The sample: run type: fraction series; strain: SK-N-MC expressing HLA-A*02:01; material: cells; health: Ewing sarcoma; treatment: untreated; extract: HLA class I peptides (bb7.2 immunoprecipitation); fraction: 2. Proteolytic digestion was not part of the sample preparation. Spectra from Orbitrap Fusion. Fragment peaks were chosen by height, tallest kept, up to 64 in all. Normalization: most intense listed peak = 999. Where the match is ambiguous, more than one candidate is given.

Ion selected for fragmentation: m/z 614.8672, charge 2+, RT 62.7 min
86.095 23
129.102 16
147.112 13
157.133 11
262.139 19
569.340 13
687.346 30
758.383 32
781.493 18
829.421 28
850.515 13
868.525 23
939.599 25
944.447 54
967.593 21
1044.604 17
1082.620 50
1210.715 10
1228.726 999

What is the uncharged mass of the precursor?
Evaluating 2 × (m/z − 1.00728) gives 1227.720 Da.

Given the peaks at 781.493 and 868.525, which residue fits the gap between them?
Here the gap is 87.032, a match for serine (S) with its residue mass of 87.032.

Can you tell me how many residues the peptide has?
11 residues in total.

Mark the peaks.
y1 +K (147.112); y2 +D (262.139); y9 (1044.604); b5 (569.340); b7 +IV (781.493); b8 +S (868.525); b9 +V (967.593); b10 +D (1082.620); y1-H2O (129.102); b8-H2O (850.515); a2 (157.133); a9 (939.599); prec (1228.726); imm L/I (86.095)

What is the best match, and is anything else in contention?
ALLDRIVSVDK
ID confidence: firm

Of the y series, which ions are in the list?
y1, y2 and y9.

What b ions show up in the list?
b5, b7, b8, b9 and b10.